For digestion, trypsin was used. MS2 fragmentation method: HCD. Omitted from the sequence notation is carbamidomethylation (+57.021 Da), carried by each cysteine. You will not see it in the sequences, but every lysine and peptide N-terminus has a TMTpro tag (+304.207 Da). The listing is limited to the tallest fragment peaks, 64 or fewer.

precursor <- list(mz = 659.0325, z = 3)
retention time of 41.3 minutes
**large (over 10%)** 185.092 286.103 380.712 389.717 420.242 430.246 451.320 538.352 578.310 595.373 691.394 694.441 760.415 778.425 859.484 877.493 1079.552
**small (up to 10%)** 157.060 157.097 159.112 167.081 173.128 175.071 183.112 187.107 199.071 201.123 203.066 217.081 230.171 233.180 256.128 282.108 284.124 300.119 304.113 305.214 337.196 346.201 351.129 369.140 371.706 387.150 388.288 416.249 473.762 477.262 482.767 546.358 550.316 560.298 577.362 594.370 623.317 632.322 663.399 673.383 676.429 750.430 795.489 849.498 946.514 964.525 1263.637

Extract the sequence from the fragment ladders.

The precursor, m/z 659.0325 with charge state 3+, has neutral mass 1974.076 Da.

For the y series, read from the C-terminus and start from water plus a proton (19.018):
y1 451.320: +432.302 = K(+304.21)
y2 538.352: +87.032 = S
y3 595.373: +57.021 = G
y4 694.441: +99.068 = V
y5 795.489: +101.048 = T
Delta mass, final y ion to intact peptide (MH+): 1179.59 = unidentified residues

b fragments, read from the N-terminus, starting with one proton (1.007):
b1 420.242: +419.235 = maybe D, after taking off the terminal +304.21
b2 477.262: +57.020 = G
b3 578.310: +101.048 = T
b4 691.394: +113.084 = L/I
b5 778.425: +87.031 = S
b6 877.493: +99.068 = V
b7 964.525: +87.032 = S
b8 1079.552: +115.027 = D

From b 1079.552, y 795.489 and the neutral mass: 101.05 = T

Together the steps give [gap 419.235]GTLSVSDTTVGSK, with each open stretch written as its mass. L stands for leucine or isoleucine, which have the same mass.

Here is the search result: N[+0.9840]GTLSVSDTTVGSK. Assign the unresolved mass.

419.235 = [+304.2071]-N[+0.9840] (calculated 419.234)
Its calculated mass is 1974.077 Da, and the precursor gives 1974.076.

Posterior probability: 99%
Assigned peaks: int VG (157.097); int SV-28 (159.112); int LS-28 (173.128); int SD-28 (175.071); int LS-18 (183.112); int SV (187.107); int DT-18 (199.071); int LS (201.123); int SD (203.066); int DT (217.081); int SDT-18 (286.103); int SDT (304.113); cleaved tag (305.214); b1 (420.242); y1 (451.320); b2 (477.262); y2 (538.352); a3 (550.316); b3-18 (560.298); y3-18 (577.362); b3 (578.310); y3 (595.373); a4 (663.399); b4-18 (673.383); y4-18 (676.429); b4 (691.394); y4 (694.441); a5 (750.430); b5-18 (760.415); b5 (778.425); y5 (795.489); a6 (849.498); b6-18 (859.484); b6 (877.493); b7-18 (946.514); b7 (964.525); b8 (1079.552); b10-18 (1263.637)